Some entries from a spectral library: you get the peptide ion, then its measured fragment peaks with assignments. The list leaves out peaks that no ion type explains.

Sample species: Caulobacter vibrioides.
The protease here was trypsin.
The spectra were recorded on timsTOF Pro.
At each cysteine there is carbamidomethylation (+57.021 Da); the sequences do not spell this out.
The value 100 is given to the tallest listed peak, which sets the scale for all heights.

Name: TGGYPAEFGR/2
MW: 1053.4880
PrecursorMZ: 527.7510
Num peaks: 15
278.111 1 int. GGY
318.141 2 int. GYP
338.669 7 y6++
379.211 2 y3
420.199 3 y7++
476.210 2 b5
508.255 5 y4
579.295 12 y5
658.287 1 b7-H2O
676.287 2 b7
676.338 100 y6
839.410 4 y7
896.430 6 y8
953.432 2 y9
1054.492 6 precursor
Certainty: 99%

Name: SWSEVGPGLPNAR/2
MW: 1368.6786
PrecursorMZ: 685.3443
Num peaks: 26
274.119 4 b2
316.149 5 int. SEV
325.189 2 int. LPN
343.142 2 b3-H2O
361.148 6 b3
440.226 2 y4-NH3
440.754 2 y9++
457.250 20 y4
462.199 2 a4
472.182 11 b4-H2O
490.192 10 b4
548.796 7 y11++
561.261 9 a5
570.328 3 y5
571.245 8 b5-H2O
589.258 8 b5
627.357 3 y6
628.268 4 b6-H2O
646.282 2 b6
724.407 38 y7
764.397 6 y8-NH3
781.427 100 y8
880.498 32 y9
913.438 4 b9
1009.541 10 y10
1096.573 16 y11
Certainty: 99%

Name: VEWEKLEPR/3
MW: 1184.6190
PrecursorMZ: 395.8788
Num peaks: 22
272.169 57 y2
288.131 9 int. EW-CO
316.129 7 int. EW
377.214 10 y6-H2O++
383.199 6 y3-H2O
401.208 6 y3
415.204 6 b3
426.213 8 int. WEK-H2O
444.222 6 int. WEK
468.282 5 int. KLEP
470.247 7 y7-H2O++
470.748 15 y7-NH3++
514.296 100 y4
534.782 26 y8-H2O++
544.236 6 b4
624.390 4 y5-H2O
642.389 91 y5
753.420 23 y6-H2O
771.432 53 y6
957.519 48 y7
1068.531 51 y8-H2O
1086.546 36 y8
Certainty: 99%